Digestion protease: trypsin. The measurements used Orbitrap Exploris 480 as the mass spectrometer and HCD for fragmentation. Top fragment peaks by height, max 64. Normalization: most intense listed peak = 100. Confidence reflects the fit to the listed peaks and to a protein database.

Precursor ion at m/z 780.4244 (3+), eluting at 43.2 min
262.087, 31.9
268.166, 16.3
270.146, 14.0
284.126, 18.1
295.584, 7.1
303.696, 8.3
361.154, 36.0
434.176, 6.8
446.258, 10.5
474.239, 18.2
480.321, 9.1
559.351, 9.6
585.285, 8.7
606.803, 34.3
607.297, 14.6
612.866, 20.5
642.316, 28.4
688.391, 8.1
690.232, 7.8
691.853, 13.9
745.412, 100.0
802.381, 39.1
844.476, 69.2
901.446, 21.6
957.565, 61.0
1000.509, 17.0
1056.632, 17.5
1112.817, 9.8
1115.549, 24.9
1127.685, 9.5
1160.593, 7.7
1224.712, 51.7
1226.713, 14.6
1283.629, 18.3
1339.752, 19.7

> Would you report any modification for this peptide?
Modified: yes (carbamidomethylation on C2 and deamidation on N6).

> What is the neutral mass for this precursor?
Computed: 2338.251 Da. Method: (m/z − 1.00728) × 3.

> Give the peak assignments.
y4 446.258
y5 559.351
y6 688.391
y7 745.412
y8 844.476
y9 957.565
y10 1056.632
y11 1127.685
y12 1224.712
y12²⁺ 612.866
y13 1339.752
b2 262.087
b3 361.154
b4 474.239
b8 802.381
b9 901.446
b10 1000.509
b11 1115.549
b13 1283.629
int. PAV 268.166
int. DPA 284.126
int. PAVLV 480.321

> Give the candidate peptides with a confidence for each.
TC(cam)VIGN(deam)GVVVDPAVLVGEIDALK
Assignment confidence: 95%